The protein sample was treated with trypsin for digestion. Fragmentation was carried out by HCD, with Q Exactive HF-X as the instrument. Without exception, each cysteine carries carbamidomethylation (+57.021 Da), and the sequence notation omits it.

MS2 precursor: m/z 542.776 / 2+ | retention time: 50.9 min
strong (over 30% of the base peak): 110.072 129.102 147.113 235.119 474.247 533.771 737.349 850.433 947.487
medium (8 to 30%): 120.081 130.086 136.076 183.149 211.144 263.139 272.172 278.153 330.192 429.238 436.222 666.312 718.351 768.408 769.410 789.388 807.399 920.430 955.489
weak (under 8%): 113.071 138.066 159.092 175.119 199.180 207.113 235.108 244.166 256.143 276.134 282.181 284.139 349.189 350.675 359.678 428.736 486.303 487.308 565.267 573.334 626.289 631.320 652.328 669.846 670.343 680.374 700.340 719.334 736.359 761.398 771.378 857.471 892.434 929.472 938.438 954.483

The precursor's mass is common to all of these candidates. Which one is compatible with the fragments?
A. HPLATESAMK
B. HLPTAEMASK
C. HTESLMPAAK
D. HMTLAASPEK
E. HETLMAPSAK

Pick A, HPLATESAMK. Matched b and y ions: 14 for A, 7 for B, 4 for C, 4 for D and 4 for E.

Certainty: confident, 99%
Assigned peaks: 110.072 = immonium H; 129.102 = y1-H2O+; 130.086 = y1-NH3+; 147.113 = y1+; 183.149 = int(PL-CO); 211.144 = int(PL); 235.119 = b2+; 278.153 = y2+; 282.181 = int(PLA); 330.192 = b3-H2O+; 349.189 = y3+; 359.678 = b7-H2O++; 436.222 = y4+; 474.247 = y9++; 533.771 = prec-H2O++; 565.267 = y5+; 631.320 = b6-H2O+; 666.312 = y6+; 718.351 = b7-H2O+; 719.334 = y7-H2O+; 736.359 = b7+; 737.349 = y7+; 789.388 = b8-H2O+; 807.399 = b8+; 850.433 = y8+; 920.430 = b9-H2O+; 929.472 = y9-H2O+; 938.438 = b9+; 947.487 = y9+